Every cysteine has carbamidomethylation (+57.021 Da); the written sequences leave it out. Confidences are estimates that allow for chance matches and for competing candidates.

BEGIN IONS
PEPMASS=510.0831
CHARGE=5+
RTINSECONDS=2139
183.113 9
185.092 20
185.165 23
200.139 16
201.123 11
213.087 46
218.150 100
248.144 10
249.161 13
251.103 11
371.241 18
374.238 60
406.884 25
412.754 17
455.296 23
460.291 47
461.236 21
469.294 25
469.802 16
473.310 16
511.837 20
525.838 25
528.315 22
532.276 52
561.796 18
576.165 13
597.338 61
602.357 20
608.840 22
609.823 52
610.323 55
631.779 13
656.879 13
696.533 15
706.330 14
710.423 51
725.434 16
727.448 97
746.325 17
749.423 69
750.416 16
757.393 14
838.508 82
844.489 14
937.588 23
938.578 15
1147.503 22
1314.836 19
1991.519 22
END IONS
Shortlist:
1) ITRPELKVIYDPDEKFEVGVAK, 50%
2) LTRPELKVIYDPDEKFEVGVAK, 50%
These differ only by I and L, which have the same mass.
Neutral mass: 2545.379 Da
Ion assignments under the best match: internal DP-28 (185.09), y2-18 (200.14), y2-17 (201.12), internal DP (213.09), y2 (218.15), b3 (371.24), y4 (374.24), y11^3 (406.88), b8-18^2 (460.29), b8^2 (469.29), y5 (473.31), b9^2 (525.84), b5 (597.34), y6 (602.36), y11^2 (609.82), y11^2 iso1 (610.32), b6 (710.42), y7 (749.42), b7 (838.51), b8 (937.59)

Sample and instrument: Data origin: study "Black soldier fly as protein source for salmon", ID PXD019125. Sample: Salmo salar. The sample: material: skin mucus; time: 7 weeks of feeding. Protease: trypsin. Precursors were fragmented using HCD; instrument: Q Exactive.